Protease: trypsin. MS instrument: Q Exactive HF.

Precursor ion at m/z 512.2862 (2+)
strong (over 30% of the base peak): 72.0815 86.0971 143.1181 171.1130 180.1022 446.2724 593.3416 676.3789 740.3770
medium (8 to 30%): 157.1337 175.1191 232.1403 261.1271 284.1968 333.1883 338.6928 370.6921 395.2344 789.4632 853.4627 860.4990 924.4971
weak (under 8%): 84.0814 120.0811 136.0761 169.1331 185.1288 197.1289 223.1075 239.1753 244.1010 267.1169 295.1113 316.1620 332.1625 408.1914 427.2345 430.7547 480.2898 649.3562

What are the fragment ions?
175.1191  y1+
232.1403  y2+
333.1883  y3+
446.2724  y4+
593.3416  y5+
740.3770  y6+
370.6921  y6++
853.4627  y7+
427.2345  y7++
924.4971  y8+
171.1130  b2+
284.1968  b3+
316.1620  y3-NH3+
676.3789  y6-CH4SO+
338.6928  y6-CH4SO++
789.4632  y7-CH4SO+
395.2344  y7-CH4SO++
860.4990  y8-CH4SO+
143.1181  a2+
480.2898  precursor-CH4SO++
157.1337  internal AL-CO
185.1288  internal AL
261.1271  internal LM(+15.99)
267.1169  internal M(+15.99)F-CO
295.1113  internal M(+15.99)F
332.1625  internal ALM(+15.99)
72.0815  V immonium
86.0971  L/I immonium
120.0811  F immonium

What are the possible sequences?
VALM(+15.99)FLTGR - 99%

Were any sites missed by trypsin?
No missed sites.